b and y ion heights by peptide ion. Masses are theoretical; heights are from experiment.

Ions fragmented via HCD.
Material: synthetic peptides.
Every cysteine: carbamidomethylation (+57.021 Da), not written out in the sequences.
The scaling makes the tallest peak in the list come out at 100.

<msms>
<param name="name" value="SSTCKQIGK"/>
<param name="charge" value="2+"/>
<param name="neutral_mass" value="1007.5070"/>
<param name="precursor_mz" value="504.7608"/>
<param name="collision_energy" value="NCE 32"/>
<Mz>417.729 204.134 147.113 461.245 733.403 834.450 692.303 573.372 175.071 445.277 805.387 367.205 862.409 317.218 921.482</Mz>
<intensity>100 88 84 76 72 57 37 36 34 29 28 20 18 17 14</intensity>
<ion>"y_7^2" "y_2" "y_1" "y_8^2" "y_6" "y_7" "b_6" "y_5" "b_2" "y_4" "b_7" "y_6^2" "b_8" "y_3" "y_8"</ion>
</msms>

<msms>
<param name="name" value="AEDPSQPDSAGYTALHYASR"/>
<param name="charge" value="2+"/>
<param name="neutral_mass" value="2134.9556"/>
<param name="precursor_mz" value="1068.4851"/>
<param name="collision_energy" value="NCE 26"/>
<Mz>910.932 1508.713 628.257 968.445 633.310 754.860 1296.633 496.251 1138.564 333.188 918.479 175.119 746.394 1209.601 1503.660 817.432 840.337 1640.719 316.114 818.889 1081.542 1803.782 1723.803</Mz>
<intensity>100 68 27 20 13 12 12 11 11 6 6 5 5 5 5 4 4 4 3 3 3 3 2</intensity>
<ion>"y_17^2" "y_14" "b_6" "y_18^2" "y_5" "y_14^2" "y_12" "y_4" "y_10" "y_3" "y_8" "y_1" "y_6" "y_11" "b_15" "y_7" "b_8" "b_16" "b_3" "y_15^2" "y_9" "b_17" "y_16"</ion>
</msms>

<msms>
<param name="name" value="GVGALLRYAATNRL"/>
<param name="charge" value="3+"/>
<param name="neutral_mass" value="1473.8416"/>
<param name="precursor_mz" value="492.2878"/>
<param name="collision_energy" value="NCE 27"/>
<Mz>659.883 595.854 157.097 539.312 631.372 214.119 574.331 482.770 503.294 285.156</Mz>
<intensity>100 13 8 8 6 3 3 2 2 1</intensity>
<ion>"y_12^2" "y_10^2" "b_2" "y_9^2" "y_11^2" "b_3" "y_5" "y_8^2" "y_4" "b_4"</ion>
</msms>

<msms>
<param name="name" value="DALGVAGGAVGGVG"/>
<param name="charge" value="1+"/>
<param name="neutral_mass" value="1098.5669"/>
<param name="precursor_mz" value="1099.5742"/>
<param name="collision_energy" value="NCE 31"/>
<Mz>712.362 357.177 641.325 456.245 527.282 584.304 811.431 925.474 644.336 300.155 388.219 573.299 289.151</Mz>
<intensity>100 90 54 51 32 25 24 22 19 17 17 12 11</intensity>
<ion>"b_9" "b_4" "b_8" "b_5" "b_6" "b_7" "b_10" "b_12" "y_9" "b_3" "y_5" "y_8" "y_4"</ion>
</msms>

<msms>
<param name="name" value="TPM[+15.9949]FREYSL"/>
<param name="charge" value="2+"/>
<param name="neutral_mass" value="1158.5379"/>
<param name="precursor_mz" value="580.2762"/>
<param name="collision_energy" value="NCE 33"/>
<Mz>529.752 814.409 961.445 219.134 132.102 199.108 667.341 1058.498 778.355 941.419 1028.451 471.213 514.729 389.681 649.313 325.160 346.143 382.197</Mz>
<intensity>100 66 57 39 29 16 13 13 11 10 8 6 6 5 4 2 2 2</intensity>
<ion>"y_8^2" "y_6" "y_7" "y_2" "y_1" "b_2" "y_5" "y_8" "b_6" "b_7" "b_8" "b_7^2" "b_8^2" "b_6^2" "b_5" "b_5^2" "b_3" "y_3"</ion>
</msms>